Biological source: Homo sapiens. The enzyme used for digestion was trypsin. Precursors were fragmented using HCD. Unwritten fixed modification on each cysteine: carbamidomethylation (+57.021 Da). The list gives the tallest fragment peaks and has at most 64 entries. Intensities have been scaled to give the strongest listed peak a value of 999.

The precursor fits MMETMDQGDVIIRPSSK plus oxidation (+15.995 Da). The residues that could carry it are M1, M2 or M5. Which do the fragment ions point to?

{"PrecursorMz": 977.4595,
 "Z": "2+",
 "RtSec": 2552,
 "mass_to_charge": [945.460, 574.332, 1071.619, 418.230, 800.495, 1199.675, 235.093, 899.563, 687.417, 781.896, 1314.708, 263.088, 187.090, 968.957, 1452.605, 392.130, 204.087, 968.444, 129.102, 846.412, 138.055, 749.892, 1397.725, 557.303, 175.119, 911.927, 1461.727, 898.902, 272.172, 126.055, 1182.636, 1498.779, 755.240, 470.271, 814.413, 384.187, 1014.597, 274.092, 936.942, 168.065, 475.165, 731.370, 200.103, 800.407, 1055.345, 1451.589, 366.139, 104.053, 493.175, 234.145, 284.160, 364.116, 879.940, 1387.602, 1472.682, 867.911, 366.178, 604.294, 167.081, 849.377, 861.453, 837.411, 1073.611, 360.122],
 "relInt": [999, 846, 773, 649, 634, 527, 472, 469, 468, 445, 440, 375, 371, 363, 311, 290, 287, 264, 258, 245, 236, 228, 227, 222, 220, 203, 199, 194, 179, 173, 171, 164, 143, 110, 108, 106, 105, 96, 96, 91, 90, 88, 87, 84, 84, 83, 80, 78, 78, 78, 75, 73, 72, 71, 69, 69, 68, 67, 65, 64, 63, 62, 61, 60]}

The residue carrying it is M5: MMETM[Oxidation]DQGDVIIRPSSK. Compatible with b2 at 263.088, b3 at 392.130 and y14²⁺ at 781.896: M5. Not compatible: M2. The site that agrees with b2 at 263.088, b3 at 392.130 and y14²⁺ at 781.896 is M5 and not M1.

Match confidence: near certain
Assigned peaks:
234.15  y2
418.23  y4
574.33  y5
687.42  y6
800.50  y7
899.56  y8
1014.60  y9
1071.62  y10
1199.68  y11
1314.71  y12
1461.73  y13
731.37  y13²⁺
781.90  y14²⁺
846.41  y15²⁺
911.93  y16²⁺
263.09  b2
392.13  b3
493.18  b4
755.24  b6
1055.35  b9
129.10  y1-H2O
557.30  y5-NH3
1182.64  y11-NH3
1498.78  y14-CH4SO
749.89  y14-CH4SO²⁺
814.41  y15-CH4SO²⁺
837.41  y15-H2O²⁺
879.94  y16-CH4SO²⁺
475.17  b4-H2O
1472.68  b13-CH4SO
235.09  a2
945.46  precursor-CH4SO²⁺
968.44  precursor-H2O²⁺
968.96  precursor-NH3²⁺
364.12  TM[Oxidation]D internal
104.05  immonium M